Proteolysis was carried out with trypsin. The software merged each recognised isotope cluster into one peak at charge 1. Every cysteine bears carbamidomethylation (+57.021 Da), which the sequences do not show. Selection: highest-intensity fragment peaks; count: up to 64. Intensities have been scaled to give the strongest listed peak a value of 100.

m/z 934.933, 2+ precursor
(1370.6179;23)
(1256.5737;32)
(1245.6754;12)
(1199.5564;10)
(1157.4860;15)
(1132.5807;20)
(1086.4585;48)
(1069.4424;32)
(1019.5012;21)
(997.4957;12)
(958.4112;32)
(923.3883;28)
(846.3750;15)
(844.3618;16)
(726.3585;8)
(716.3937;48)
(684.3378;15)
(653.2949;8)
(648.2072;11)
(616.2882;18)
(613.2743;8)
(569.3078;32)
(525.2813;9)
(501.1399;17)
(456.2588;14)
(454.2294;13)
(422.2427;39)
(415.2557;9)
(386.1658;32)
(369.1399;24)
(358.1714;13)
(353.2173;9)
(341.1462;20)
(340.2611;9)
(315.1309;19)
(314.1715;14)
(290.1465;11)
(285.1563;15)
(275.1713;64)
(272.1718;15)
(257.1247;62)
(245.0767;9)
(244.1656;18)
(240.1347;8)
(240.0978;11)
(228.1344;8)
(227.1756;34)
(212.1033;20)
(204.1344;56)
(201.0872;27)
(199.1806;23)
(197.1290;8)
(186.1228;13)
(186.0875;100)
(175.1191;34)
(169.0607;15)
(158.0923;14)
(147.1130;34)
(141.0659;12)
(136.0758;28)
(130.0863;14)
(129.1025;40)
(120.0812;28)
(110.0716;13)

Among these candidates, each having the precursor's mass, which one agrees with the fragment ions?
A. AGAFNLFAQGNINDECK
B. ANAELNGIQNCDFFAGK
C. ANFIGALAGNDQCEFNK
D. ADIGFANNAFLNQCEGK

Which one? B, ANAELNGIQNCDFFAGK.

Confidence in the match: near certain, 99%
Fragment ions: 120.08 = immonium F, 129.10 = y1-H2O+, 130.09 = y1-NH3+, 147.11 = y1+, 158.09 = a2+, 169.06 = b2-NH3+, 186.09 = b2+, 186.12 = y2-H2O+, 201.09 = internal AE, 204.13 = y2+, 228.13 = internal LN, 240.10 = b3-NH3+, 257.12 = b3+, 275.17 = y3+, 285.16 = internal LNG, 314.17 = internal AEL, 315.13 = internal NAE, 358.17 = a4+, 369.14 = b4-NH3+, 386.17 = b4+, 422.24 = y4+, 569.31 = y5+, 653.29 = b7-NH3+, 684.34 = y6+, 844.36 = y7+, 958.41 = y8+, 1069.44 = y9-NH3+, 1086.46 = y9+, 1199.56 = y10+, 1256.57 = y11+, 1370.62 = y12+